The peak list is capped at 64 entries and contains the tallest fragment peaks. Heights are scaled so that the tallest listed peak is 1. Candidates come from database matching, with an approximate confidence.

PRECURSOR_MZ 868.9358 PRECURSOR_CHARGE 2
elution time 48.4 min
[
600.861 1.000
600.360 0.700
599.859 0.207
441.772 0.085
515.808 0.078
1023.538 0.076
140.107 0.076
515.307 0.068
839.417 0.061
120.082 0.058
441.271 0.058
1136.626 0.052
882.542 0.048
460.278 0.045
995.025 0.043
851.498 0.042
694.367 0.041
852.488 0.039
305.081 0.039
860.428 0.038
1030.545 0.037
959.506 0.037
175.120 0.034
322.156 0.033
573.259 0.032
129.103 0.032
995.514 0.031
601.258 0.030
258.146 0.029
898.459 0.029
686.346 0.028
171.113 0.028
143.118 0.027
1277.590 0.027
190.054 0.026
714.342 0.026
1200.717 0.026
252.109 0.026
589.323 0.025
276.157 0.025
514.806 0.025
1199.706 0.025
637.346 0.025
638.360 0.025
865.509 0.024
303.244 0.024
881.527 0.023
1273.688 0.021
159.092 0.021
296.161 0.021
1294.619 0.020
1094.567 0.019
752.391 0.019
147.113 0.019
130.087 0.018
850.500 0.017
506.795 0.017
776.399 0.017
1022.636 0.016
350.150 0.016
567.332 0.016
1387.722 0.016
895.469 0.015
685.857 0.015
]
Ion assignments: 147.113 y1 +K, 276.157 y2 +E, 460.278 y3 +K[+56.0262], 589.323 y4 +E, 752.391 y5 +Y, 839.417 y6 +S, 1023.538 y7 +K[+56.0262], 1136.626 y8 +I, 1273.688 y9 +H, 637.346 y9^2, 1387.722 y10 +N, 694.367 y10^2, 350.150 b2 +WY, 601.258 b4 +NH, 714.342 b5 +I, 898.459 b6 +K[+56.0262], 1277.590 b9 +SYE, 129.103 y1-18, 130.087 y1-17, 258.146 y2-18, 685.857 y10-17^2, 322.156 a2, 573.259 a4, 686.346 a5, 860.428 prec-17^2, 159.092 immonium W
Candidates, best first:
  WYNHIK[+56.0262]SYEK[+56.0262]EK (prob. 90%)
Precursor mass error: +0.0 ppm
Intensity explained: 20%
Species: Homo sapiens
Stretches of unproven order: W1-Y2

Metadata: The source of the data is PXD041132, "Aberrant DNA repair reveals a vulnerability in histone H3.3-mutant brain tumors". Sample species: Homo sapiens. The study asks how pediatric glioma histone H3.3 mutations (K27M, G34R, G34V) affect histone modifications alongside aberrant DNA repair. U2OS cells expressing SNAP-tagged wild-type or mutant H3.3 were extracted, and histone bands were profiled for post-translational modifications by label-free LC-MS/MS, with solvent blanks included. Sample details: strain: U2OS; material: cells (histone gel bands from total extract). enzyme=trypsin. Data were collected with HCD fragmentation on Q Exactive HF.